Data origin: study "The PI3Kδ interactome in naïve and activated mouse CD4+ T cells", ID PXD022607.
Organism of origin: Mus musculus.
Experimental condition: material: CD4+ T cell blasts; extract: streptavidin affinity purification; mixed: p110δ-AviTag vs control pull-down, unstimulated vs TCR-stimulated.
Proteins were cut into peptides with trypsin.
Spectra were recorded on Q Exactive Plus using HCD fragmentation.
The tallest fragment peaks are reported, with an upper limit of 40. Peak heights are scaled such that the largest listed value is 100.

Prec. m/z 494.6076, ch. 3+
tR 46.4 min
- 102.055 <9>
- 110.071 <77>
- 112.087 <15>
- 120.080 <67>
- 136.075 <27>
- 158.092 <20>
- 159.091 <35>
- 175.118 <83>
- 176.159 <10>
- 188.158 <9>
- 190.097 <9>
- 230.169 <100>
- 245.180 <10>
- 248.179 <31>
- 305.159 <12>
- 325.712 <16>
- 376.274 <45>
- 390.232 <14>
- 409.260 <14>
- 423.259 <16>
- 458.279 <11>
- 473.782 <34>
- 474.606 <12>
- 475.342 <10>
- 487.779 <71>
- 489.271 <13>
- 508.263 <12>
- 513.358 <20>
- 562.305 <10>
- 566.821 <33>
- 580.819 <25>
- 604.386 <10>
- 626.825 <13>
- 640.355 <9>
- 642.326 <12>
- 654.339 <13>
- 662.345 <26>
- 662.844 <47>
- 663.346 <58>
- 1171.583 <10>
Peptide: (tmt)-EK(tmt)EEWFR
Confidence in the match: confident, 98%
PTMs: a TMT 6/10/11-plex tag on the N-terminus and a TMT 6/10/11-plex tag on K2 | Formula: C63[13C]8H106N14[15N]2O18 | Precursor error: -4.7 ppm | Explained intensity: 45% | Backbone bonds with an ion: 5 of 6 | Precursor neutral mass: 1480.801 Da
Assignments: 230.17 -> intact tag, 175.12 -> y_1, 487.78 -> b_4 2+, 120.08 -> imm F, 159.09 -> imm W, 580.82 -> b_5 2+, 158.09 -> y_1-NH3, 423.26 -> b_3 2+, 112.09 -> imm R-NH3, 508.26 -> y_3, 305.16 -> y_2-NH3, 562.31 -> y_6 2+, 102.06 -> imm E